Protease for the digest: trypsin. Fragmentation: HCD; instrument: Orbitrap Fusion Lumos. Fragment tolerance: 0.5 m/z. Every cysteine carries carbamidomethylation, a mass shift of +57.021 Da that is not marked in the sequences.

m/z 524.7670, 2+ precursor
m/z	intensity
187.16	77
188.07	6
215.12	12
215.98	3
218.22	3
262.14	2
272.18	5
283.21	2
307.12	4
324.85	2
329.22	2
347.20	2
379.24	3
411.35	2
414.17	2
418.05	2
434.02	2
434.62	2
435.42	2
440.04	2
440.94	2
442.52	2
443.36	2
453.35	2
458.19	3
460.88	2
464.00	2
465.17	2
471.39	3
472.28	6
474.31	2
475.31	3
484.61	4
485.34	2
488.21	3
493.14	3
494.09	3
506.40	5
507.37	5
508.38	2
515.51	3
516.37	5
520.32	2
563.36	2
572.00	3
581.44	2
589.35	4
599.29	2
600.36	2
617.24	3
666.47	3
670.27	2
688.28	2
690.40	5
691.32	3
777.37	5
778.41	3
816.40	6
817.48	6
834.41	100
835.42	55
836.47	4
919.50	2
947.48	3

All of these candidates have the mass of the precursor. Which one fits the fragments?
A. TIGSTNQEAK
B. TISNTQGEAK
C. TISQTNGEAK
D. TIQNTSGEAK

The answer is A. b and y ions that find a matching peak: 12 for A, 7 for B, 7 for C and 7 for D.

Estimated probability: 99%
Interpreted peaks: a2 (187.16), b2 (215.12), y2 (218.22), b3 (272.18), y3 (347.20), y4-NH3 (458.19), y4 (475.31), y5 (589.35), y6 (690.40), y7 (777.37), y7 M+1 (778.41), y8-H2O (816.40), y8-NH3 (817.48), y8 (834.41), y8 M+1 (835.42), y9 (947.48)